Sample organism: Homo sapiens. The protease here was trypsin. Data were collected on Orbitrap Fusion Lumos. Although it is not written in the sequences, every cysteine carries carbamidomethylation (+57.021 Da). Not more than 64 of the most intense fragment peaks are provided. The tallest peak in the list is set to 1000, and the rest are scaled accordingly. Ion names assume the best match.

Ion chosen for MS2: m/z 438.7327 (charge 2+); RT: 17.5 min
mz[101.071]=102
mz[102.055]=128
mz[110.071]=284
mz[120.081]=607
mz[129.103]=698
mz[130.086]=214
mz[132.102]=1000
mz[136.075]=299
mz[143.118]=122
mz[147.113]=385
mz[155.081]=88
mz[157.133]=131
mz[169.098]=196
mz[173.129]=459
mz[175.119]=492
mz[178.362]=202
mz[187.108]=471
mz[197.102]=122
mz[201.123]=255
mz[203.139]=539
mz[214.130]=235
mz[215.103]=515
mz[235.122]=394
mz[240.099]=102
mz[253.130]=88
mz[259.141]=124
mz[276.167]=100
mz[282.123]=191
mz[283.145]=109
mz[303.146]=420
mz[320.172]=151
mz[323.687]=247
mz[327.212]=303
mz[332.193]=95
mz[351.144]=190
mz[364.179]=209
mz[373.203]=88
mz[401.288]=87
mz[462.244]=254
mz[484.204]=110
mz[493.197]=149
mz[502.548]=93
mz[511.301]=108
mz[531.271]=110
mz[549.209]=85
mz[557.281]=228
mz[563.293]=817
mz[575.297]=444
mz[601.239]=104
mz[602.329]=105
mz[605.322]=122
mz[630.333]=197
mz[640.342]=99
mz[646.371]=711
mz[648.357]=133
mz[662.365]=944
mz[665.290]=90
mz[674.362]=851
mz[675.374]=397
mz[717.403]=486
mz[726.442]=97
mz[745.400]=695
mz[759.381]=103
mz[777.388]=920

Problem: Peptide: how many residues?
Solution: Length: 7 residues.

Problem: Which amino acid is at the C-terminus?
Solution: Arginine, i.e. R.

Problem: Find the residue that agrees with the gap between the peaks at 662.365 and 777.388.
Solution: The separation is 115.023, consistent with aspartate (D) at residue mass 115.027.

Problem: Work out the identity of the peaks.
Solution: y1 175.12, a2 187.11, b2 215.10, y2-NH3 259.14, y2 276.17, y3 462.24, y4 563.29, y5 662.37, y6-H2O 759.38, y6 777.39

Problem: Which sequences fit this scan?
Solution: VDVTWTR
Confidence: almost certain, 99%

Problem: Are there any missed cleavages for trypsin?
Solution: There are none.

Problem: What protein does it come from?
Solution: TP53-target gene 5 protein (TP53TG5, Q9Y2B4), residues 257 to 263.

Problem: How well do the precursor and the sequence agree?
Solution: The calculated m/z comes out at 438.7323, for an error of +0.8 ppm.

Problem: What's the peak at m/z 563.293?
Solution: At m/z 563.293: y4, corresponding to the last 4 residues (TWTR), charge 1+.